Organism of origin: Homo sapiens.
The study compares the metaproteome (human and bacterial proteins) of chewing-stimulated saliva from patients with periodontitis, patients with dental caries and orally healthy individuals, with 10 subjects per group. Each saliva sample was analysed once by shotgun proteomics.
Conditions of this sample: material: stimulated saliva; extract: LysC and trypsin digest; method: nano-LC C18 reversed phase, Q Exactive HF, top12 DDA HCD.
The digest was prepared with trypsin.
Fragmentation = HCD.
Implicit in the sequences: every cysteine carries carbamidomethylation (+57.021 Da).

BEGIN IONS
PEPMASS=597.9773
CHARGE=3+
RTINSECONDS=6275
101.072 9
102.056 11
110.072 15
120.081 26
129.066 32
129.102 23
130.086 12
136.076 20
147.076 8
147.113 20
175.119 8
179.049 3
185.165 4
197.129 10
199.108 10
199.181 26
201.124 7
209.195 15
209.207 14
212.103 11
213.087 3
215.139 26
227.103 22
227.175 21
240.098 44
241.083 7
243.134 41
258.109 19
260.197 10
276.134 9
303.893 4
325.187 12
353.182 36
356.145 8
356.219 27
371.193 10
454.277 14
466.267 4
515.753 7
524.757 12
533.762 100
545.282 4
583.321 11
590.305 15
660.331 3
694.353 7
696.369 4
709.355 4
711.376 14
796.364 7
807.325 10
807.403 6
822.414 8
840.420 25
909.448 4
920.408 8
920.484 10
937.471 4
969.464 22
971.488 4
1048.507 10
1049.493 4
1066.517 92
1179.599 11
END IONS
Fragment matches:
y1 +K	147.113
y2 +L	260.197
y4 +GH	454.277
y5 +E	583.321
y6 +Q	711.376
y7 +Q(deam)	840.420
y8 +E	969.464
y9 +P	1066.517
y9^2	533.762
y10 +L	1179.599
y10^2	590.305
b2 +EQ	258.109
b3 +L	371.193
y1-18	129.102
y1-17	130.086
y6-17	694.353
y7-18	822.414
y9-18	1048.507
y9-17	1049.493
y9-18^2	524.757
b2-18	240.098
b2-17	241.083
b3-18	353.182
b4-18	466.267
a1	102.056
int. PE-28	199.108
int. LL-28	199.181
int. LE-28	215.139
int. PE	227.103
int. LL	227.175
int. LE	243.134
int. PEQ(deam)	356.145
int. LLE	356.219
imm Q	101.072
imm H	110.072
Proposed sequence: EQLLELPEQ(deam)QEGHLK, probability 0.85 / EQLLELPEQQ(deam)EGHLK, probability 0.10
Localization is not certain.
Theoretical neutral mass: 1790.9050 Da
Matched intensity: 74%
Protein's organism: Homo sapiens
Measured neutral mass: 1790.910 Da
Residues the ladder does not order: E1-Q2, L4-E5, G12-H13